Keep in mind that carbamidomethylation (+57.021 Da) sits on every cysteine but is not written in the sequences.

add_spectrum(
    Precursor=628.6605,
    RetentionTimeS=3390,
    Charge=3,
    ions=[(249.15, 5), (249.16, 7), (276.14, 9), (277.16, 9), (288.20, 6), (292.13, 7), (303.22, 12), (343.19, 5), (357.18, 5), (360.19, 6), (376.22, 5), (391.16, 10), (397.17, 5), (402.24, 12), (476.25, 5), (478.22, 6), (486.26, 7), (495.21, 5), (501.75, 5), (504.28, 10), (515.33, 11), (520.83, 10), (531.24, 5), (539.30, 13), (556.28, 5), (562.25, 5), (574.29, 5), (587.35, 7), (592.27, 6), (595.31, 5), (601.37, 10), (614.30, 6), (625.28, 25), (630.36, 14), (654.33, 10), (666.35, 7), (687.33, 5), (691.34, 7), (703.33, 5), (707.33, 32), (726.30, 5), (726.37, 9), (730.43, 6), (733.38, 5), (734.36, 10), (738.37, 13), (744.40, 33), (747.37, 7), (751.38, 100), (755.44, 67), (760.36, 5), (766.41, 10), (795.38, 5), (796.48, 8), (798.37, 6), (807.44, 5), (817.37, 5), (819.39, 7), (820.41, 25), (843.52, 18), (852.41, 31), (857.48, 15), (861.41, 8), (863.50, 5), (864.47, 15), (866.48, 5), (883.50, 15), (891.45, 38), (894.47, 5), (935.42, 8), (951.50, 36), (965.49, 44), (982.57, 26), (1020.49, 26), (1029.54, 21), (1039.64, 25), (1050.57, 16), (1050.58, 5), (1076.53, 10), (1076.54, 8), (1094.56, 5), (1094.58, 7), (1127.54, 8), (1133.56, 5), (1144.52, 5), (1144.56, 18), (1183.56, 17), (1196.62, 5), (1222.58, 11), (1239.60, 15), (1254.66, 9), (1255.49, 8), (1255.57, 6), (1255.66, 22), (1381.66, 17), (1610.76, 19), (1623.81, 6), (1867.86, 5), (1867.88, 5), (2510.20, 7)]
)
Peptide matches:
- EISSNVGFVSLPDQVHR (very strong)
PTMs: none | Intensity explained: 21% | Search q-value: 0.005 | Measured neutral mass: 1882.960 Da
Peak identities:
| m/z | ion |
|---|---|
| 751.38 | y6 |
| 951.50 | y8 |
| 1020.49 | b10 |
| 1050.57 | y9 |
| 864.47 | y7 |
| 539.30 | y4 |
| 734.36 | y6-NH3 |
| 654.33 | y5 |
| 1254.66 | y11 |
| 1623.81 | y15-H2O |
| 476.25 | y8++ |
| 733.38 | y6-H2O |
| 531.24 | b5 |
| 687.33 | b7 |
| 817.37 | b8-NH3 |
Likely co-fragmented peptide: YQLNLFDESK, charge 2, m/z 628.81; its peaks: y4 478.22, y5 625.28, y6 738.37, y7 852.41, y8 965.49

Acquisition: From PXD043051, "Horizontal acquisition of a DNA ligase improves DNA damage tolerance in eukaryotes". Taxon: Adineta vaga. Sample conditions: material: whole animal soluble protein extract. Cleavage enzyme: trypsin. Acquisition instrument: timsTOF Pro.